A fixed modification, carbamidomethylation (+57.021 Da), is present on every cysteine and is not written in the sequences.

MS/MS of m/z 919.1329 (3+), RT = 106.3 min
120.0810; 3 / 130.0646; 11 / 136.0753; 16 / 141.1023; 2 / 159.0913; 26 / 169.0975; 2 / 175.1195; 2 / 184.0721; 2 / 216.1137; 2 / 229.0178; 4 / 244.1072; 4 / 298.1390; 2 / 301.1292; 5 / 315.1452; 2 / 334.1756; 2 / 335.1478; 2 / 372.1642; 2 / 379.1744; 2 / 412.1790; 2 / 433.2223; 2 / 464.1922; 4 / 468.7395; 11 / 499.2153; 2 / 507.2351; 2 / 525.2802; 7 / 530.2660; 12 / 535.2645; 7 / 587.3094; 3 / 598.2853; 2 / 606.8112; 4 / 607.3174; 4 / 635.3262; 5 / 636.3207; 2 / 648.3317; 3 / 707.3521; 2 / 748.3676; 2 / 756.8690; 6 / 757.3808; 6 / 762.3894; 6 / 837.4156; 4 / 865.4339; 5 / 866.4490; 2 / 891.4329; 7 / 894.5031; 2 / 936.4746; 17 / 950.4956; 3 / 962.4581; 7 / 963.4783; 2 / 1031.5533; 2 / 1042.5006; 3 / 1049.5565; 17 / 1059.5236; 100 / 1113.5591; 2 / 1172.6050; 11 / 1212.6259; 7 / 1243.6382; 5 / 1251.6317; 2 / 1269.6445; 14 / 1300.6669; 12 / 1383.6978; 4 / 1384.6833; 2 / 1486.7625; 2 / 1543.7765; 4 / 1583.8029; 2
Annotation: 175.1195: y1 +R, 335.1478: y2 +C, 535.2645: y4 +SL, 762.3894: y6 +NI, 891.4329: y7 +E, 962.4581: y8 +A, 1059.5236: y9 +P, 530.2660: y9(2+), 1172.6050: y10 +L, 1243.6382: y11 +A, 1300.6669: y12 +G, 1486.7625: y13 +W, 1543.7765: y14 +G, 598.2853: b7, 865.4339: b10 +GPL, 936.4746: b11 +A, 1049.5565: b12 +L, 1212.6259: b13 +Y, 1269.6445: b14 +G, 1583.8029: b17 +WGA, 1042.5006: y9-NH3, 1031.5533: b12-H2O, 1251.6317: b14-H2O, 141.1023: int(PA-CO), 169.0975: int(PA), 216.1137: int(GW-CO), 244.1072: int(GW), 298.1390: int(PAE), 301.1292: int(GWG), 315.1452: int(WGA), 334.1756: int(LYG), 372.1642: int(GWGA), 412.1790: int(PAEN), 464.1922: int(YGWG), 499.2153: int(PSAGAD), 136.0753: Imm-Y, 159.0913: Imm-W
Peptide matches:
1. VPSAGADGPLALYGWGALPAENISLCR [95%]
2. PVSAGADGPLALYGWGALPAENISLCR [5%]
The order of two neighbouring residues is in doubt.
Formula: C123H191N33O37S | Share of listed intensity explained: 76% | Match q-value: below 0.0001 | From protein: Protein bassoon (BSN, Q9UPA5) | Residues: 1618-1644 | Organism: Homo sapiens

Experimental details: Sample source (organism): Homo sapiens. Sample conditions: material: frontal cortex; clinical group: Alzheimer's disease. Cleaved with trypsin. MS instrument: Orbitrap Eclipse | fragmentation: HCD.